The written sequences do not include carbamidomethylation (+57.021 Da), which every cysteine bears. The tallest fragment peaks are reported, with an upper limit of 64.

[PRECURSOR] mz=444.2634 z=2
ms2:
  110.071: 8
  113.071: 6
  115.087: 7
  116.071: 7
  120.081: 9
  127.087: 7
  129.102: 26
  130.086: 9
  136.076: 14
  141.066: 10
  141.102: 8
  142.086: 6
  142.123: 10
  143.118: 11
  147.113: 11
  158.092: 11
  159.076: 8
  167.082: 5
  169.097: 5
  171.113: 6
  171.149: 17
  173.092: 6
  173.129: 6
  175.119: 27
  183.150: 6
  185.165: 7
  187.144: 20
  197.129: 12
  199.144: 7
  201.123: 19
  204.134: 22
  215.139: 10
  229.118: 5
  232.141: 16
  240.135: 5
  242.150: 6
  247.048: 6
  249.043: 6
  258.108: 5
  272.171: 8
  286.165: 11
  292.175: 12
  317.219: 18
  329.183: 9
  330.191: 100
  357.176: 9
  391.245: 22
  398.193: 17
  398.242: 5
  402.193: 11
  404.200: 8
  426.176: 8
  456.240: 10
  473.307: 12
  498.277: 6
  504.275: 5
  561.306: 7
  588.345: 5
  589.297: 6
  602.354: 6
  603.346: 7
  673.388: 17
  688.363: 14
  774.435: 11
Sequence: LTAEGVIGK
How sure: 0.99
Alternatives: n/a
Modified residues: none
Mass error: -0.2 ppm
Matched intensity: 26%
Backbone bonds with an ion: 7 of 8
Source protein: Putative antitoxin VapB49 (vapB49, P9WF15)
Protein's organism: Mycobacterium tuberculosis
Peak labels:
m/z 129.102: y1-H2O
m/z 130.086: y1-NH3
m/z 147.113: y1
m/z 187.144: a2
m/z 197.129: b2-H2O
m/z 204.134: y2
m/z 215.139: b2
m/z 258.108: int. AEG
m/z 317.219: y3
m/z 357.176: int. AEGV
m/z 473.307: y5
m/z 602.354: y6
m/z 673.388: y7
m/z 774.435: y8

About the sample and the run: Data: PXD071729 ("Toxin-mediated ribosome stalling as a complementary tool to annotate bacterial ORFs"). The sample derives from Mycobacterium tuberculosis H37Rv. Cleavage enzyme: trypsin. Spectra from Orbitrap Eclipse.